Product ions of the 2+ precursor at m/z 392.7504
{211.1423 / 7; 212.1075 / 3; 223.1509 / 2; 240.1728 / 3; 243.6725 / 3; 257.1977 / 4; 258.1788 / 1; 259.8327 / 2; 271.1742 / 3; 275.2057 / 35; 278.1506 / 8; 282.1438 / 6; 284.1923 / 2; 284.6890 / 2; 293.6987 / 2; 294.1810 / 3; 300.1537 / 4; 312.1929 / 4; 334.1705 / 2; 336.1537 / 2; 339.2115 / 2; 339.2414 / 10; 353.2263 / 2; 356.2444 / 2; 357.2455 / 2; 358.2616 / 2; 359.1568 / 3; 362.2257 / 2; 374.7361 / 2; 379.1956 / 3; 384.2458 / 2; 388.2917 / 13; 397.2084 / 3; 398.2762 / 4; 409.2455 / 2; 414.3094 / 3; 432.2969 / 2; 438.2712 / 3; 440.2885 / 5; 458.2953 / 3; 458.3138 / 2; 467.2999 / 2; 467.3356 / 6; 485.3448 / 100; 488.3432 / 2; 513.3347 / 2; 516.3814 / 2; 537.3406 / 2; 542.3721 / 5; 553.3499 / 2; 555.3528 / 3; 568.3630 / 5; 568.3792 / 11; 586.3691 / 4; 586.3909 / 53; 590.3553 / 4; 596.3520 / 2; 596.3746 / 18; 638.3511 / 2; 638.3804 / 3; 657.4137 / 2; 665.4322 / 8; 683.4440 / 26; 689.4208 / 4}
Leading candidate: TPTPIKK
Conf.: 99%
Next best: none close
Formula: C36H65N9O10 | Matched intensity: 70% | Bonds covered: 6 of 6 | From protein: HD family metal-dependent phosphohydrolase (CCNA_03892, A0A0H3ICY6) | Position in protein: 132-138 | Residues whose order the peaks leave open: none
Peak annotations: 275.2057 -> y2 +KK | 388.2917 -> y3 +I | 485.3448 -> y4 +P | 586.3909 -> y5 +T | 293.6987 -> y5^2 | 683.4440 -> y6 +P | 300.1537 -> b3 +TPT | 397.2084 -> b4 +P | 638.3804 -> b6 +IK | 257.1977 -> y2-H2O | 258.1788 -> y2-NH3 | 467.3356 -> y4-H2O | 568.3792 -> y5-H2O | 284.6890 -> y5-H2O^2 | 665.4322 -> y6-H2O | 282.1438 -> b3-H2O | 379.1956 -> b4-H2O | 211.1423 -> PI internal | 294.1810 -> TPI-H2O internal | 312.1929 -> TPI internal | 409.2455 -> PTPI internal | 440.2885 -> TPIK internal | 537.3406 -> PTPIK internal

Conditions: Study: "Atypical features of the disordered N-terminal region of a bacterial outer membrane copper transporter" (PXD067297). The specimen is from Caulobacter vibrioides NA1000. Recorded for this sample: strain: NA1000; medium: PYE. The proteins underwent trypsin digestion. What were the spectra measured on? timsTOF Pro.